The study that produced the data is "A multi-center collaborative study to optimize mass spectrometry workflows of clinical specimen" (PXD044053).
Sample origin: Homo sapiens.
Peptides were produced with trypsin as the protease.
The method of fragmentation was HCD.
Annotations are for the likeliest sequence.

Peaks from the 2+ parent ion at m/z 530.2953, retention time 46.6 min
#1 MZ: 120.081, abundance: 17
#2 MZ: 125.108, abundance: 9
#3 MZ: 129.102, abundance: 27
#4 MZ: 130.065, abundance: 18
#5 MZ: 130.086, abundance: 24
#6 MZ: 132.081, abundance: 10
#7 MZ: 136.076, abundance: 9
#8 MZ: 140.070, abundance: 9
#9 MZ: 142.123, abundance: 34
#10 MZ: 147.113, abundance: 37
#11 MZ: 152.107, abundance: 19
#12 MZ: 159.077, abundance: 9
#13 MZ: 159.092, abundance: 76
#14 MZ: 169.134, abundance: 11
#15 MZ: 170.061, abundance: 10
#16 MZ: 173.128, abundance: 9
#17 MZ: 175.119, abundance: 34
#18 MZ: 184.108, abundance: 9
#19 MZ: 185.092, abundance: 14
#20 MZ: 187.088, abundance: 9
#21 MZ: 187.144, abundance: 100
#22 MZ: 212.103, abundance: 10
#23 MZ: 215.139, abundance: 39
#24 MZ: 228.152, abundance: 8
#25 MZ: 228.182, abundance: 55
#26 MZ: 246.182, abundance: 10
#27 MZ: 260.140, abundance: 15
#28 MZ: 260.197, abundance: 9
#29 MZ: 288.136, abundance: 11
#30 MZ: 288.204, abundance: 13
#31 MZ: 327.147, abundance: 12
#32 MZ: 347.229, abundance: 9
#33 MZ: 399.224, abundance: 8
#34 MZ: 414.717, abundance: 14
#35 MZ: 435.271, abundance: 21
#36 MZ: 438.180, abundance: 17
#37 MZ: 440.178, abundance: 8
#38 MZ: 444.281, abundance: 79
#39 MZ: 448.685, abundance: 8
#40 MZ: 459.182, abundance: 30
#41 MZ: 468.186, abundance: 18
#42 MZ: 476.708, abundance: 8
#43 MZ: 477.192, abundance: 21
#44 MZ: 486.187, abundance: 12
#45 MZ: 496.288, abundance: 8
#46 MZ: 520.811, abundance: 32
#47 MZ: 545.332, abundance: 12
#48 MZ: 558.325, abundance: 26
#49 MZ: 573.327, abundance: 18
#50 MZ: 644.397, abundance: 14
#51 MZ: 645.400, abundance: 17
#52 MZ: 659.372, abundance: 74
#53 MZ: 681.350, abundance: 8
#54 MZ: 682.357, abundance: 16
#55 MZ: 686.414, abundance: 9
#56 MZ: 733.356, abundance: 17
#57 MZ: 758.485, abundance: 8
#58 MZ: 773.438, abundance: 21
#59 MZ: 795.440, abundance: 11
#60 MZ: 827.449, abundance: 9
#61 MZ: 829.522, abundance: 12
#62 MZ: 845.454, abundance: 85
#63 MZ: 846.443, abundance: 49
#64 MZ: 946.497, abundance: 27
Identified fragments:
y1	147.113
y2	260.197
y3	347.229
y4	444.281
y5	558.325
y6	659.372
y7	845.454
y8	946.497
b2	215.139
y1-H2O	129.102
y1-NH3	130.086
y7-H2O	827.449
y7-NH3++	414.717
a2	187.144
internal NP-CO	184.108
internal PS	185.092
internal NP	212.103
internal TW-CO	260.140
internal TW	288.136
imm. W	159.092
Best match: LTWTNPSIK
Chance of being right: 99%
Mods: none | Elemental formula: C49H78N12O14 | Theoretical neutral mass: 1058.5760 Da | Share of listed intensity explained: 49% | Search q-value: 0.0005 | Precursor neutral mass: 1058.576 Da